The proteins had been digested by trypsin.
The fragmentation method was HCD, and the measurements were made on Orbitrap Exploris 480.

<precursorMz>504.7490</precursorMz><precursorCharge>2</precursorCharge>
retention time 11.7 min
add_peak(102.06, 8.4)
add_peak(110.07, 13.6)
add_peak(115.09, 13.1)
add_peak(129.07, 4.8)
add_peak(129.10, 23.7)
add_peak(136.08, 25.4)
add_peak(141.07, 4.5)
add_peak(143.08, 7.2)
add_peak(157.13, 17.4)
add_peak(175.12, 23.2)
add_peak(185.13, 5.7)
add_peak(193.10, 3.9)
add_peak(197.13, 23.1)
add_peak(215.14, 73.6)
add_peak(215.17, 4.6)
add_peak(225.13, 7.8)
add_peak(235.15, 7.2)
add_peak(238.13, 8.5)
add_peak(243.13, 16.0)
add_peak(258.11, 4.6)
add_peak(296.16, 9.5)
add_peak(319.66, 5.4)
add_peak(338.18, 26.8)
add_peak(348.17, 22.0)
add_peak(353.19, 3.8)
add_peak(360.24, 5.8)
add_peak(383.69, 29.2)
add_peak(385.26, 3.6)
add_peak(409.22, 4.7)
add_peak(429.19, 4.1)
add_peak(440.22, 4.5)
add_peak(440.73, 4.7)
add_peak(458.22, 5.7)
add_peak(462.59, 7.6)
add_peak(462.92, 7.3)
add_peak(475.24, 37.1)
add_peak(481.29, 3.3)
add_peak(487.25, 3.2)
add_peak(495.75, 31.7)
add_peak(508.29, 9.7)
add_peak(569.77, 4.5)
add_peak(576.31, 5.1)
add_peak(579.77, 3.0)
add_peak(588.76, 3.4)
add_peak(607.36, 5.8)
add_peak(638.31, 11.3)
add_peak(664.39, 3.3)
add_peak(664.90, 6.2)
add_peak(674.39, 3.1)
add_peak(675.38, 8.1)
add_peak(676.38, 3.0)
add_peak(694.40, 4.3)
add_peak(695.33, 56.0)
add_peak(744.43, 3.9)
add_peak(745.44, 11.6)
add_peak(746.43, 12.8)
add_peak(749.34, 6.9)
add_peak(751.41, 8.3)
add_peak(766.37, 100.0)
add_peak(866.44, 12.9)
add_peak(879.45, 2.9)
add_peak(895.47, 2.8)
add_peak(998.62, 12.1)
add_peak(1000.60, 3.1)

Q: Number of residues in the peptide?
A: 8 amino acid residues.

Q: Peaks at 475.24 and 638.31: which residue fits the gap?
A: The step is 163.07; tyrosine (Y) has residue mass 163.06 and matches it.

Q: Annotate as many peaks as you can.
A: {"y1": 175.12, "y2": 338.18, "y3": 475.24, "y4": 638.31, "y4^2": 319.66, "y5": 695.33, "y5^2": 348.17, "y6": 766.37, "y6^2": 383.69, "y7": 879.45, "b2": 243.13, "y3-NH3": 458.22, "y6-NH3": 749.34, "b2-H2O": 225.13, "b3-H2O": 296.16, "b4-H2O": 353.19, "a1": 102.06, "a2": 215.14, "precursor-H2O^2": 495.75, "int AG": 129.07, "int LA-CO": 157.13, "int LA": 185.13, "int AGYH": 429.19, "imm H": 110.07, "imm Y": 136.08}

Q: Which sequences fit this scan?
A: ELAGYHYR
Probability correct: 0.90

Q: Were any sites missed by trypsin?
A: Zero missed sites.